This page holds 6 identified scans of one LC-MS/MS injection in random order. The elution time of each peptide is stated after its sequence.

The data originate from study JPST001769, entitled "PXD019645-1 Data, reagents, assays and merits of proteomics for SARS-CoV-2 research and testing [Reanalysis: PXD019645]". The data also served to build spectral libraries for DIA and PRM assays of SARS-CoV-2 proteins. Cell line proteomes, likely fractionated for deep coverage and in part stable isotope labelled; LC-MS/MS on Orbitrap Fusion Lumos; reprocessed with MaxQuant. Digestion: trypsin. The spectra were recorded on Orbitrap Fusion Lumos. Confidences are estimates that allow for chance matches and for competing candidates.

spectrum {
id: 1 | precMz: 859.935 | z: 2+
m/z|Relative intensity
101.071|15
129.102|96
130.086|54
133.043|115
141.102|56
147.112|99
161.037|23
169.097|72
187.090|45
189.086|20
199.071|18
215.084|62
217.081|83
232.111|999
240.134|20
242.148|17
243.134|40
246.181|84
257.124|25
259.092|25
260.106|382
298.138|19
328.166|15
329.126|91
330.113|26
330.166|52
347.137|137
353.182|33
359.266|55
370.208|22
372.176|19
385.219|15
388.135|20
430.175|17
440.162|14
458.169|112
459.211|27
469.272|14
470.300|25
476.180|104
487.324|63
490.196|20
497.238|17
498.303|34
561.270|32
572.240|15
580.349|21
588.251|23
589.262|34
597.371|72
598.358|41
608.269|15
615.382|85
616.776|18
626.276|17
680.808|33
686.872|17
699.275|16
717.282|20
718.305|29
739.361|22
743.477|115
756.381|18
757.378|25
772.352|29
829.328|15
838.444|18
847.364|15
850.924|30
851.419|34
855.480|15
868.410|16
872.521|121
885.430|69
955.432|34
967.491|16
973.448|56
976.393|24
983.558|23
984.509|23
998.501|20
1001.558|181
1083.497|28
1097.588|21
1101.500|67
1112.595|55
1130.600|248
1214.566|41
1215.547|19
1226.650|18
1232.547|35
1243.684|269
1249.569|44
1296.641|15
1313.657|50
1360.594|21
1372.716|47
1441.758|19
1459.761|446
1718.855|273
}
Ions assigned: {"147.112": "y1", "246.181": "y2", "359.266": "y3", "487.324": "y4", "615.382": "y5", "743.477": "y6", "872.521": "y7", "1001.558": "y8", "1130.600": "y9", "1243.684": "y10", "1372.716": "y11", "686.872": "y11++", "1459.761": "y12", "260.106": "b2", "347.137": "b3", "476.180": "b4", "589.262": "b5", "718.305": "b6", "976.393": "b8", "1232.547": "b10", "616.776": "b10++", "1360.594": "b11", "680.808": "b11++", "129.102": "y1-H2O", "130.086": "y1-NH3", "470.300": "y4-NH3", "598.358": "y5-NH3", "855.480": "y7-NH3", "983.558": "y8-H2O", "1112.595": "y9-H2O", "1226.650": "y10-NH3", "1441.758": "y12-H2O", "329.126": "b3-H2O", "458.169": "b4-H2O", "829.328": "b7-H2O", "608.269": "b10-NH3++", "133.043": "a1", "232.111": "a2", "561.270": "a5", "850.924": "precursor-H2O++", "851.419": "precursor-NH3++", "1718.855": "precursor", "189.086": "internal-SE-CO", "199.071": "internal-SE-H2O", "217.081": "internal-SE", "242.148": "internal-QL", "243.134": "internal-EL", "257.124": "internal-QQ", "259.092": "internal-EE", "330.166": "internal-SEL", "370.208": "internal-QQL", "372.176": "internal-ELE", "385.219": "internal-KQQ", "388.135": "internal-EEE", "459.211": "internal-SELE", "498.303": "internal-KQQL", "101.071": "immonium Q"}
Potential peptides:
  C[Carbamidomethyl]VSELEEEKQQLVK (prob. 0.99)
RT: 7.2 min

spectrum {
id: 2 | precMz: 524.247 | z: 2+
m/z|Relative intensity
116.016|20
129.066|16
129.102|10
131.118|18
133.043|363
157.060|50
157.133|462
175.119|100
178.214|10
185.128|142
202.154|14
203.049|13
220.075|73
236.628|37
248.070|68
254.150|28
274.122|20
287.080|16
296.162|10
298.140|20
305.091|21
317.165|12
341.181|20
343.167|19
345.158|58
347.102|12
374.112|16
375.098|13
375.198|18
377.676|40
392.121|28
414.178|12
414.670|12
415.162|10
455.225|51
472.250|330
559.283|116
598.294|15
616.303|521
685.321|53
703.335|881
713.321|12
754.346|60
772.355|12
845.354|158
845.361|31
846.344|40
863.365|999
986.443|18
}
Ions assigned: {"175.119": "y1", "375.198": "y3", "472.250": "y4", "559.283": "y5", "616.303": "y6", "703.335": "y7", "863.365": "y8", "185.128": "b2", "345.158": "b3", "455.225": "y4-NH3", "598.294": "y6-H2O", "685.321": "y7-H2O", "343.167": "y7-H2O++", "845.354": "y8-H2O", "846.344": "y8-NH3", "414.178": "b4-H2O", "157.133": "a2", "317.165": "a3", "220.075": "internal-C[Carbamidomethyl]S-CO", "248.070": "internal-C[Carbamidomethyl]S", "274.122": "internal-LC[Carbamidomethyl]", "287.080": "internal-C[Carbamidomethyl]SG-H2O", "298.140": "internal-PAE", "305.091": "internal-C[Carbamidomethyl]SG", "392.121": "internal-C[Carbamidomethyl]SGS", "133.043": "immonium C(cam)"}
Potential peptides:
  ALC[Carbamidomethyl]SGSPAER (prob. 0.99)
RT: 3.6 min

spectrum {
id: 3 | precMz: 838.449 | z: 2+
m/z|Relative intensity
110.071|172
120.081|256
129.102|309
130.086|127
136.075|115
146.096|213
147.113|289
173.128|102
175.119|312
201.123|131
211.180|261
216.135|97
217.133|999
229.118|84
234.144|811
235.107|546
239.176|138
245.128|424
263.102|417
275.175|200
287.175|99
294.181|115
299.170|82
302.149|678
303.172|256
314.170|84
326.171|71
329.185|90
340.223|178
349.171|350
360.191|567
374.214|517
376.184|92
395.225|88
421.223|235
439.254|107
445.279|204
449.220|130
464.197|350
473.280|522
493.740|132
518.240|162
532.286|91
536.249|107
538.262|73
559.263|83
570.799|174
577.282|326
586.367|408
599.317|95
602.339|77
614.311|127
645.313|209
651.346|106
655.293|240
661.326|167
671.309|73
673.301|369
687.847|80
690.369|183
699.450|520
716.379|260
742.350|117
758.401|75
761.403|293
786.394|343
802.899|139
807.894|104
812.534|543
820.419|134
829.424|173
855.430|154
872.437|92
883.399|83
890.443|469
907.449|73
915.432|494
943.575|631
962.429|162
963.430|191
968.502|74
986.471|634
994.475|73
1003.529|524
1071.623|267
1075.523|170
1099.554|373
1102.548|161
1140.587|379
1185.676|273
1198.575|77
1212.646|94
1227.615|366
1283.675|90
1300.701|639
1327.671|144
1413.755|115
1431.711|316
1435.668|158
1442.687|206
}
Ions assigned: {"175.119": "y1", "374.214": "y3", "473.280": "y4", "586.367": "y5", "699.450": "y6", "812.534": "y7", "943.575": "y8", "1071.623": "y9", "1185.676": "y10", "1300.701": "y11", "263.102": "b2", "376.184": "b3", "1283.675": "y11-NH3", "235.107": "a2", "299.170": "internal-VAQ", "120.081": "immonium F"}
Potential peptides:
  DFIDNQMLLLVAQR (prob. 0.99)
RT: 16.6 min

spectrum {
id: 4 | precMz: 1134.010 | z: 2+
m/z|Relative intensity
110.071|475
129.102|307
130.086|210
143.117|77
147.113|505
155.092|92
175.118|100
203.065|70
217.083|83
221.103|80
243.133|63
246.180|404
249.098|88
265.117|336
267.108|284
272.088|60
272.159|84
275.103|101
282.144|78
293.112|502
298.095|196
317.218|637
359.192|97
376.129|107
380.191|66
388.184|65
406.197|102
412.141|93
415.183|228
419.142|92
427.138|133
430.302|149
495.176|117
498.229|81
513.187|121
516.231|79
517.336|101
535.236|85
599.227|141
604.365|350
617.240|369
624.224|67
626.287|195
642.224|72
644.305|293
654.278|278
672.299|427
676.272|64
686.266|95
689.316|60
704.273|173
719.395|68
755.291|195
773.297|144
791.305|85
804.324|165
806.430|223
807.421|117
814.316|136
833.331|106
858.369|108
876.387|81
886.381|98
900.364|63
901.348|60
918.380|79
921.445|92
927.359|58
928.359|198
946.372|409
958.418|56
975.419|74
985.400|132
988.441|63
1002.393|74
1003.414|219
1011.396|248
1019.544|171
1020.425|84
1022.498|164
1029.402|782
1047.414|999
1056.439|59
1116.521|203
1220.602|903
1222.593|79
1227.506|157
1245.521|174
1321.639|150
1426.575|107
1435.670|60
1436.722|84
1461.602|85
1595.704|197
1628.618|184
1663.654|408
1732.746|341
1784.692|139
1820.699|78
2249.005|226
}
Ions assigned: {"147.113": "y1", "246.180": "y2", "317.218": "y3", "430.302": "y4", "517.336": "y5", "604.365": "y6", "719.395": "y7", "806.430": "y8", "921.445": "y9", "1022.498": "y10", "1220.602": "y12", "1321.639": "y13", "1435.670": "y14", "1595.704": "y15", "293.112": "b2", "406.197": "b3", "535.236": "b4", "672.299": "b5", "946.372": "b7", "1047.414": "b8", "1245.521": "b10", "1461.602": "b12", "1663.654": "b14", "129.102": "y1-H2O", "130.086": "y1-NH3", "858.369": "y16-NH3++", "275.103": "b2-H2O", "388.184": "b3-H2O", "654.278": "b5-H2O", "814.316": "b6-H2O", "928.359": "b7-H2O", "1029.402": "b8-H2O", "1227.506": "b10-H2O", "1820.699": "b16-NH3", "265.117": "a2", "644.305": "a5", "918.380": "a7", "203.065": "internal-DS", "217.083": "internal-TD", "243.133": "internal-IE", "249.098": "internal-EH-H2O", "267.108": "internal-EH", "272.159": "internal-SIA", "298.095": "internal-HC[Carbamidomethyl]", "359.192": "internal-SSIA", "376.129": "internal-C[Carbamidomethyl]NT", "380.191": "internal-IEH", "412.141": "internal-HC[Carbamidomethyl]N", "415.183": "internal-PTTD", "419.142": "internal-TDSD", "427.138": "internal-EHC[Carbamidomethyl]", "513.187": "internal-HC[Carbamidomethyl]NT", "617.240": "internal-PTTDSD", "110.071": "immonium H"}
Potential peptides:
  EYIEHC[Carbamidomethyl]NTPTTDSDSSIAVK (prob. 0.99)
RT: 6.9 min

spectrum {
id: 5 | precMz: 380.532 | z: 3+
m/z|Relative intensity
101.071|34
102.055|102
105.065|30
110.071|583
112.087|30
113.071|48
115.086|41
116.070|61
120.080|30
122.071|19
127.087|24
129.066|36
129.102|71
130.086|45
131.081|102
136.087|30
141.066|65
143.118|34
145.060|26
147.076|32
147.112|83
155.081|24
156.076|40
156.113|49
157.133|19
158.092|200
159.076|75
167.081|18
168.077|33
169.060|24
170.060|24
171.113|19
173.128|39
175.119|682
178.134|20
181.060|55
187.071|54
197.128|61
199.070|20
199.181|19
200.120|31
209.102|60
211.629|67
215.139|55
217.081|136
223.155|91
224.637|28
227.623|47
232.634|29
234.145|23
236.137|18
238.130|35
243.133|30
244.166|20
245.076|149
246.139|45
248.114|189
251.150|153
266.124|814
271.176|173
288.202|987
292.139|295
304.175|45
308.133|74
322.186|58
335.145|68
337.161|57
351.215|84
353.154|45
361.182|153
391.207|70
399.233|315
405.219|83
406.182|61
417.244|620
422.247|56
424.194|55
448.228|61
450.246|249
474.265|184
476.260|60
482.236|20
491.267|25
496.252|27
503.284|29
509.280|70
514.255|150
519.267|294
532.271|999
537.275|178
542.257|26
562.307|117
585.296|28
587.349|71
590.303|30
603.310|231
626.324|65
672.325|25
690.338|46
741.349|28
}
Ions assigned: {"175.119": "y1", "288.202": "y2", "417.244": "y3", "532.271": "y4", "603.310": "y5", "690.338": "y6", "129.066": "b2", "266.124": "b3", "450.246": "b5", "537.275": "b6", "158.092": "y1-NH3", "271.176": "y2-NH3", "399.233": "y3-H2O", "200.120": "y3-H2O++", "514.255": "y4-H2O", "585.296": "y5-H2O", "672.325": "y6-H2O", "337.161": "y6-NH3++", "248.114": "b3-H2O", "519.267": "b6-H2O", "590.303": "b7-H2O", "101.071": "a2", "238.130": "a3", "422.247": "a5", "509.280": "a6", "131.081": "internal-AS-CO", "141.066": "internal-AS-H2O", "159.076": "internal-AS", "187.071": "internal-AD", "209.102": "internal-AH", "215.139": "internal-EL-CO", "217.081": "internal-DE-CO", "223.155": "internal-HL-CO", "243.133": "internal-EL", "245.076": "internal-DE", "251.150": "internal-HL", "322.186": "internal-AHL", "102.055": "immonium E", "110.071": "immonium H", "112.087": "immonium R-NH3"}
Potential peptides:
  GAHLASADELR (prob. 0.99)
RT: 5.0 min

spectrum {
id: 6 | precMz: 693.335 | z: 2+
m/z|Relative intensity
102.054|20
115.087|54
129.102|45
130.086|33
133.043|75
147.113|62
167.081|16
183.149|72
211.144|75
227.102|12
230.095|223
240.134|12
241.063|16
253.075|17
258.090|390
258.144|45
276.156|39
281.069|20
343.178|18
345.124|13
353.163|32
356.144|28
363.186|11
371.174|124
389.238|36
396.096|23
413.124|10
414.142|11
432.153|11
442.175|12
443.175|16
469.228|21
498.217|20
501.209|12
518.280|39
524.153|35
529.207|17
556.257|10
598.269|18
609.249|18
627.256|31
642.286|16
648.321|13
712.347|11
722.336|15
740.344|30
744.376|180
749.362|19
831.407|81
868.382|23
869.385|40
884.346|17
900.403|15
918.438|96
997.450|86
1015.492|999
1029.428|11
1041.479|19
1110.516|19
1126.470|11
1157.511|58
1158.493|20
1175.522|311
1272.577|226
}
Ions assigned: {"147.113": "y1", "276.156": "y2", "389.238": "y3", "518.280": "y4", "744.376": "y6", "831.407": "y7", "918.438": "y8", "1015.492": "y9", "1175.522": "y10", "1272.577": "y11", "211.144": "b2", "371.174": "b3", "642.286": "b6", "868.382": "b8", "1110.516": "b10", "129.102": "y1-H2O", "130.086": "y1-NH3", "258.144": "y2-H2O", "1157.511": "y10-H2O", "1158.493": "y10-NH3", "353.163": "b3-H2O", "183.149": "a2", "343.178": "a3", "227.102": "internal-PE", "230.095": "internal-PC[Carbamidomethyl]-CO", "258.090": "internal-PC[Carbamidomethyl]", "345.124": "internal-C[Carbamidomethyl]PS", "356.144": "internal-PEE", "432.153": "internal-C[Carbamidomethyl]PSS", "442.175": "internal-PC[Carbamidomethyl]PS", "443.175": "internal-SPEE", "469.228": "internal-PEEL", "498.217": "internal-PSSPE", "529.207": "internal-PC[Carbamidomethyl]PSS", "598.269": "internal-PEELE", "102.054": "immonium E", "133.043": "immonium C(cam)"}
Potential peptides:
  IPC[Carbamidomethyl]PSSPEELEK (prob. 0.99)
RT: 7.8 min